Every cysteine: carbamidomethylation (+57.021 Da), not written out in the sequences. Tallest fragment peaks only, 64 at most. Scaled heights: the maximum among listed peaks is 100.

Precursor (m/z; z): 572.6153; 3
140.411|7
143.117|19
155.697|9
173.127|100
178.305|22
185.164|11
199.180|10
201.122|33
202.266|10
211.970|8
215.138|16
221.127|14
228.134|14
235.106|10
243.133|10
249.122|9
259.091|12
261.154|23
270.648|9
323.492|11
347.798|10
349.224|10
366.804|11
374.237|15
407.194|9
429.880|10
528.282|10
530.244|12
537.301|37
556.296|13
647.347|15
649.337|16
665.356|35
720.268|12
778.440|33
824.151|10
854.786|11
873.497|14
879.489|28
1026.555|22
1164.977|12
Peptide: SIEEACFTLQYLNK
Probability: 99%
Theoretical neutral mass: 1714.8236 Da
Matched intensity: 59%
Backbone bonds with an ion: 9 of 13
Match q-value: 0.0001
Source protein: Microtubule-associated protein 1B (MAP1B, P46821)
Location: 377-390
Protein's organism: Homo sapiens
Neutral mass: 1714.824 Da
Order taken from the database: S1-I2, E3-A5, N13-K14
Fragment matches:
173.127 → a2
201.122 → b2
215.138 → int. TL
221.127 → int. FT-CO
228.134 → int. LN
243.133 → int. IE
249.122 → int. FT
259.091 → int. EE
261.154 → y2
374.237 → y3
530.244 → b5
537.301 → y4
665.356 → y5
778.440 → y6
879.489 → y7
1026.555 → y8

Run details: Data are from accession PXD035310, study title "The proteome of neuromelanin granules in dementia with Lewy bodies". Derived from Homo sapiens. Protein cleavage by trypsin. The measurements used Orbitrap Fusion Lumos as the mass spectrometer and HCD for fragmentation.